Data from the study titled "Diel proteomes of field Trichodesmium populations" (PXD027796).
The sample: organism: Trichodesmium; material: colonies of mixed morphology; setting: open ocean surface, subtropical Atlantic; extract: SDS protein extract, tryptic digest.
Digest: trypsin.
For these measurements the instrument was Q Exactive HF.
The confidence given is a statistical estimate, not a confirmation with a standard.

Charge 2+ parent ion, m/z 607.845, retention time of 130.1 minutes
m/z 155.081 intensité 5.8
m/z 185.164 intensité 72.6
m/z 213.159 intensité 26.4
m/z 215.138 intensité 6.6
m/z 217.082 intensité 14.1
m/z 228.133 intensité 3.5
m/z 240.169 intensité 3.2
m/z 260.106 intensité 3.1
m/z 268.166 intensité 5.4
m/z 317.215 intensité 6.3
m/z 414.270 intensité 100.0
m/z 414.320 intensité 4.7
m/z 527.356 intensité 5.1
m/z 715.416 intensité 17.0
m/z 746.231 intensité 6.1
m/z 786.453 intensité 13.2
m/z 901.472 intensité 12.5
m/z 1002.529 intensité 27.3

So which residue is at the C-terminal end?
Lysine, i.e. K.

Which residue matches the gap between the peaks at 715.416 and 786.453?
Gap: 71.037 | Match: alanine (A) | Residue mass: 71.037

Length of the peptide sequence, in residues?
Length: 12 residues.

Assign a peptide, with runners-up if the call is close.
1. VITDAGMIPGIK [near certain]

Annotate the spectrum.
317.215	y3+
414.270	y4+
527.356	y5+
715.416	y7+
786.453	y8+
901.472	y9+
1002.529	y10+
213.159	b2+
185.164	a2+
155.081	int. PG
215.138	int. IT
217.082	int. TD
260.106	int. AGM
268.166	int. IPG

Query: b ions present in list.
b2.

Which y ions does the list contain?
y3, y4, y5, y7, y8, y9 and y10.